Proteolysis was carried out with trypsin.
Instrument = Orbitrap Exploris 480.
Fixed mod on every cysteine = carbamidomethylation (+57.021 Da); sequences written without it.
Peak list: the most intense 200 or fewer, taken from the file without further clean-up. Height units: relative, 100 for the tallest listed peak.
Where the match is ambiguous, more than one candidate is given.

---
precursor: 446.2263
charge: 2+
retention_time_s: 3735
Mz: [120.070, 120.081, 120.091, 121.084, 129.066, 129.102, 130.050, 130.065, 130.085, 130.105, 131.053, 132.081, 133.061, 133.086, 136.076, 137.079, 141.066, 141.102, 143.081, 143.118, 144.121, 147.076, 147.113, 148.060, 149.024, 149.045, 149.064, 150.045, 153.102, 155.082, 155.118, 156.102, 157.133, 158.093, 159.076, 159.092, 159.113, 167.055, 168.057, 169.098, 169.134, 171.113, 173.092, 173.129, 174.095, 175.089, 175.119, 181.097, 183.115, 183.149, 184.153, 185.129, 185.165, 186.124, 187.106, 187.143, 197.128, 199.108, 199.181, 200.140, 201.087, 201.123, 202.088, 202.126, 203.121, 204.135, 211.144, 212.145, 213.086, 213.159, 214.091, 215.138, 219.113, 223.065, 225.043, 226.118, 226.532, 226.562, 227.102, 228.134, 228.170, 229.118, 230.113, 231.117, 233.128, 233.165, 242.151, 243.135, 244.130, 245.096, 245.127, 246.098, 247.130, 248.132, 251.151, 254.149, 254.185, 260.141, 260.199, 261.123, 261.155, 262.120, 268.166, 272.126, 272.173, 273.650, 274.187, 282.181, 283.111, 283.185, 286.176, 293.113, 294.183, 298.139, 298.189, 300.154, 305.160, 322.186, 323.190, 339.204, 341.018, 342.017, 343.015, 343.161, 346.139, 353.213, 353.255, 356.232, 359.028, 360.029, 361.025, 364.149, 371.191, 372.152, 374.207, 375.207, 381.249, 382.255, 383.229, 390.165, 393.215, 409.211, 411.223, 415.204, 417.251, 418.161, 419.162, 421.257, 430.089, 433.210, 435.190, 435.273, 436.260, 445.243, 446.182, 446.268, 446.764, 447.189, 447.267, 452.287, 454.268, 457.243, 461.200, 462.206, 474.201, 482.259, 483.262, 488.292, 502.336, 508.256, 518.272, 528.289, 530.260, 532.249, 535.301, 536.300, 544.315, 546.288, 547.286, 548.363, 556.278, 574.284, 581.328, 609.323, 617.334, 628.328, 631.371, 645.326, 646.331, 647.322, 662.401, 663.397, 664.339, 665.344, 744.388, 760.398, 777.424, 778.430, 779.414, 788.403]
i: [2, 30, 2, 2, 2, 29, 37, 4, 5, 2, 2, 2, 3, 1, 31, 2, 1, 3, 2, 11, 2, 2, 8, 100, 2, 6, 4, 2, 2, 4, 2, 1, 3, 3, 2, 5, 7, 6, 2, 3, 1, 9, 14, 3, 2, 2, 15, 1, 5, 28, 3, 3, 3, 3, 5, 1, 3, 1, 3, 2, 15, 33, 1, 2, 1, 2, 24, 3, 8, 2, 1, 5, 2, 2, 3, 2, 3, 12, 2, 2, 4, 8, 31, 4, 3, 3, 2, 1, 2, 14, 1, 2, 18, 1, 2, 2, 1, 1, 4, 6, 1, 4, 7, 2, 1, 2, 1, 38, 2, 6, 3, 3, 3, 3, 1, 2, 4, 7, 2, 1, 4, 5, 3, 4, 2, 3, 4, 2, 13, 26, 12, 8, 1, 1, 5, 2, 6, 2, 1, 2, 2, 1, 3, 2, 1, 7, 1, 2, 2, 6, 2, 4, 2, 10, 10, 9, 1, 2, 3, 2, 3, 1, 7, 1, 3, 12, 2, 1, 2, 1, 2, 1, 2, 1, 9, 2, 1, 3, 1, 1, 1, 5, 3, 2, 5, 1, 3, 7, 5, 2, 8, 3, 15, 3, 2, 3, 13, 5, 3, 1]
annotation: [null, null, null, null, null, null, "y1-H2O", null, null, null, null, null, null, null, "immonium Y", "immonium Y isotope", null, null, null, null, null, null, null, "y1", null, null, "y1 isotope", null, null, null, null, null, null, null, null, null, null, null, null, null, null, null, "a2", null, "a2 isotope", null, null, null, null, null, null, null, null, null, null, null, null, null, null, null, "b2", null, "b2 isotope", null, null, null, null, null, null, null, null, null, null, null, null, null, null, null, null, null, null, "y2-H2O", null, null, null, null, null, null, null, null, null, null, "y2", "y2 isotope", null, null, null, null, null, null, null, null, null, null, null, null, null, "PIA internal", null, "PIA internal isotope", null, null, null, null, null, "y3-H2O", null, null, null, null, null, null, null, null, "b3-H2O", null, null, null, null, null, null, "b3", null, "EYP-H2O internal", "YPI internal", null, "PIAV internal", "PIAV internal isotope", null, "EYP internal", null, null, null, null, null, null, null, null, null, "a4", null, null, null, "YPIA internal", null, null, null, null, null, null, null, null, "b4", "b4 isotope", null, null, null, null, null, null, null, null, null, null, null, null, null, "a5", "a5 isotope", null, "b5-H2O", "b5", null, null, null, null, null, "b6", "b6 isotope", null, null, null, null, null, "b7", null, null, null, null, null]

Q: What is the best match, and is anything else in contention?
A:
1. AEYPIAVE | 98%

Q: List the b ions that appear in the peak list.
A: b2, b3, b4, b5, b6 and b7.

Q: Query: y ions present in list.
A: y1 and y2.

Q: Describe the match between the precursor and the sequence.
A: From the calculated m/z, 446.2266, an error of -0.6 ppm follows.

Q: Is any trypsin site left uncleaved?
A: Missed cleavages: none.